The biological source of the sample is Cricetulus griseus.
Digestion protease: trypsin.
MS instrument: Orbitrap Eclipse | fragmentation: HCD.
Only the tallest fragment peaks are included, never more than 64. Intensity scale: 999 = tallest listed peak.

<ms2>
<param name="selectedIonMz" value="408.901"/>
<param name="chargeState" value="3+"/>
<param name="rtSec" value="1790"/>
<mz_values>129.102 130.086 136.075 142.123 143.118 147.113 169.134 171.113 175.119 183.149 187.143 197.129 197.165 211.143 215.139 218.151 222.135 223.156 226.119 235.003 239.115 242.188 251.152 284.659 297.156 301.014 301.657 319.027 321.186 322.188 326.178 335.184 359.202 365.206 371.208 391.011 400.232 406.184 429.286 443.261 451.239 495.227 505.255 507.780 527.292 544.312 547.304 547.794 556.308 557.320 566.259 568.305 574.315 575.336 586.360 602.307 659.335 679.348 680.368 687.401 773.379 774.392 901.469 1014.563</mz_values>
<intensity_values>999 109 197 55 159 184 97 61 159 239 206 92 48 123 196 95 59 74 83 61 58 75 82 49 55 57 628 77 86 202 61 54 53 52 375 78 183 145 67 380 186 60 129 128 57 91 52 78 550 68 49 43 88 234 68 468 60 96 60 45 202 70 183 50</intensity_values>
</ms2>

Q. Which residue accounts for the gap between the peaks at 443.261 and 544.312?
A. The residue matching the gap of 101.051 is threonine (T), residue mass 101.048.

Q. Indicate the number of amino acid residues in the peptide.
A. The peptide is 11 residues long.

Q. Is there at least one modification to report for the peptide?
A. Negative.

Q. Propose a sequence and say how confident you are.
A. LPLKNDTPQAK - 99%

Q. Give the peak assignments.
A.
147.113	y1
218.151	y2
443.261	y4
222.135	y4^2
544.312	y5
659.335	y6
773.379	y7
901.469	y8
451.239	y8^2
1014.563	y9
507.780	y9^2
556.308	y10^2
371.208	y10^3
211.143	b2
129.102	y1-H2O
130.086	y1-NH3
547.304	y10-H2O^2
547.794	y10-NH3^2
183.149	a2
297.156	int(PQA)
568.305	int(PLKND)